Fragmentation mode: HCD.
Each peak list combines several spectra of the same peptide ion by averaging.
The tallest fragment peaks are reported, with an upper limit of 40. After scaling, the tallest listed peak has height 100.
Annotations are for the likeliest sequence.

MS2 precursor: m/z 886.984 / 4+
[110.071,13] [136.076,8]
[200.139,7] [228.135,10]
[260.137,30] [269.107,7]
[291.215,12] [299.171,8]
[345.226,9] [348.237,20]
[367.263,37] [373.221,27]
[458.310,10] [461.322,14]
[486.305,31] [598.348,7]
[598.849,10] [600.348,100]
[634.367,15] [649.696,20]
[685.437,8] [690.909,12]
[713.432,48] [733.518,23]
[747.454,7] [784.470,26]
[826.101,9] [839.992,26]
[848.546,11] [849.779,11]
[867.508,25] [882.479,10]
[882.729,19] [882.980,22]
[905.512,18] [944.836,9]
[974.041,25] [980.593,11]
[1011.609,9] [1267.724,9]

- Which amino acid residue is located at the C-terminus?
  The residue is lysine (K).

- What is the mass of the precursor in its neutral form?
  With 1.00728 as the proton mass, (m/z − 1.00728) × 4 = 3543.907 Da.

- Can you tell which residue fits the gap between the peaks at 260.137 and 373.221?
  They sit 113.084 apart, and that matches leucine or isoleucine (L/I) (residue mass 113.084).

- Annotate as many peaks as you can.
  291.215	y1
348.237	y2
461.322	y3
733.518	y4
367.263	y4++
848.546	y5
1011.609	y6
598.849	y8++
1267.724	y9
634.367	y9++
690.909	y10++
747.454	y11++
839.992	y13++
905.512	y14++
974.041	y15++
649.696	y15+++
826.101	y20+++
849.779	y21+++
944.836	y24+++
260.137	b1
373.221	b2
486.305	b3
600.348	b4
713.432	b5
784.470	b6
867.508	b7-H2O
980.593	b8-H2O
345.226	a2
458.310	a3
685.437	a5
882.479	precursor-H2O++++
882.729	precursor-NH3++++
200.139	int LN-CO
228.135	int LN
269.107	int HM
299.171	int NIA
110.071	H immonium
136.076	Y immonium
882.980	precursor-NH3++++ M+1

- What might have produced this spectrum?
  {"(itraq4)-DILNIATIASNNDVHMGQIIANAYDK(itraq4)LGK(itraq4)": "high, 99%"}

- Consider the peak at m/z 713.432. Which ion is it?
  m/z 713.432 is labelled b5, which refers to the first 5 residues (DILNI), charge 1+.